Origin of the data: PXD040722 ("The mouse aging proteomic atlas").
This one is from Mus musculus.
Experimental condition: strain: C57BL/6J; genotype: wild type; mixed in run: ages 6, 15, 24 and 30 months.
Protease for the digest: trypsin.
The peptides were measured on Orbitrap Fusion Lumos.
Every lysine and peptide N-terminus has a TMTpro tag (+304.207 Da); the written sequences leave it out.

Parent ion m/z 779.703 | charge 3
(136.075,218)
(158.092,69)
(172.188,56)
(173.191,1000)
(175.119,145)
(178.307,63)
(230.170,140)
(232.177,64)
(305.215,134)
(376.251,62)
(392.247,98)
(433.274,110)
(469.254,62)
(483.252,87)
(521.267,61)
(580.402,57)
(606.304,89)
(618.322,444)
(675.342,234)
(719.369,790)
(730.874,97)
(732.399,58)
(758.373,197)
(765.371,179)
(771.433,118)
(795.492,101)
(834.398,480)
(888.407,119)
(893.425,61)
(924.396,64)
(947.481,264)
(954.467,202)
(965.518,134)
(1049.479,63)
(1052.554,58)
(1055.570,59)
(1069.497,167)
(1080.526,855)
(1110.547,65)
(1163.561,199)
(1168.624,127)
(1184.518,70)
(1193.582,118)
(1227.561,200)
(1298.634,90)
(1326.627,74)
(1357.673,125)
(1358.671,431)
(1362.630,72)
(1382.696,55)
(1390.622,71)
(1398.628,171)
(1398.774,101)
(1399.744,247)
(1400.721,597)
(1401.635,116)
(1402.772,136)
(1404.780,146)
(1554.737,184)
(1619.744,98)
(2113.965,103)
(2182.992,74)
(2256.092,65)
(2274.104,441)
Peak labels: 175.119: y1 +R, 521.267: y5, 618.322: y6 +P, 719.369: y7 +T, 834.398: y8 +D, 947.481: y9 +L, 1110.547: y10 +Y, 483.252: b7++, 1080.526: b8 +D, 1227.561: b9 +M(ox), 1390.622: b10 +Y, 158.092: y1-NH3, 1193.582: y11-CH4SO, 732.399: b5-NH3, 1163.561: b9-CH4SO, 1326.627: b10-CH4SO, 1554.737: b12-CH4SO, 1362.630: a10, 758.373: p-CH4SO+++, 136.075: immonium Y, 305.215: whole tag
ID: RGSGSSEDM(ox)YLDTPTSASR, 0.99
Share of listed intensity explained: 42% | Protein's organism: Mus musculus